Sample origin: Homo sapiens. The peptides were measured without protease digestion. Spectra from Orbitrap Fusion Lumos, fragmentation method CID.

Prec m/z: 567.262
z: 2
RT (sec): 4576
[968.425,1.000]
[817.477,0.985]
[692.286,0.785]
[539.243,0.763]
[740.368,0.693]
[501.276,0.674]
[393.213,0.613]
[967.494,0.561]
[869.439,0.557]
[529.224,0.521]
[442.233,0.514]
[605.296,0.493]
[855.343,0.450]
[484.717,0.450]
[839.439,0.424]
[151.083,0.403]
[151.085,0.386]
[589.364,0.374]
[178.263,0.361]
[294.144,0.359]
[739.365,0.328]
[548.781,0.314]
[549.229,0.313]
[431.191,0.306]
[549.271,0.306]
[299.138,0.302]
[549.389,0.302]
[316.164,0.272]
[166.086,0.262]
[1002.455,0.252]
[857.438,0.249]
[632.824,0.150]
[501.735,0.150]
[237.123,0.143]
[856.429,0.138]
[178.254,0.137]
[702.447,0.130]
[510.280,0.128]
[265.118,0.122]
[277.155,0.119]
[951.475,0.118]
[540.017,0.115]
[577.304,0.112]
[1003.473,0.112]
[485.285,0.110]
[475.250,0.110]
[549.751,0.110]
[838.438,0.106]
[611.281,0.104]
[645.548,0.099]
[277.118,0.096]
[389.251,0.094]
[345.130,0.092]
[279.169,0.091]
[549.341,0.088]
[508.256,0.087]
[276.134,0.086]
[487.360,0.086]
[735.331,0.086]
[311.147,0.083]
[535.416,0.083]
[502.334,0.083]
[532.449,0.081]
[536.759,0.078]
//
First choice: SQPSEYYLF 90%
Modified residues: none
Elemental formula: C54H72N10O17
Calculated mass: 1132.5077 Da
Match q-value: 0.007
Source protein: AP-4 complex accessory subunit RUSC2 (RUSC2, Q8N2Y8)
Protein positions: 440-448
Observed mass: 1132.509 Da
Labelled peaks: y1 at 166.086; y2 at 279.169; y3 at 442.233; b5 at 529.224; y4 at 605.296; b6 at 692.286; b7 at 855.343; b8 at 968.425
Likely co-fragmented peptide: IYPTTYVQF (2+, m/z 566.29): b2 at 277.155; y2 at 294.144; y3 at 393.213; b4 at 475.250; b6 at 739.365; b7 at 838.438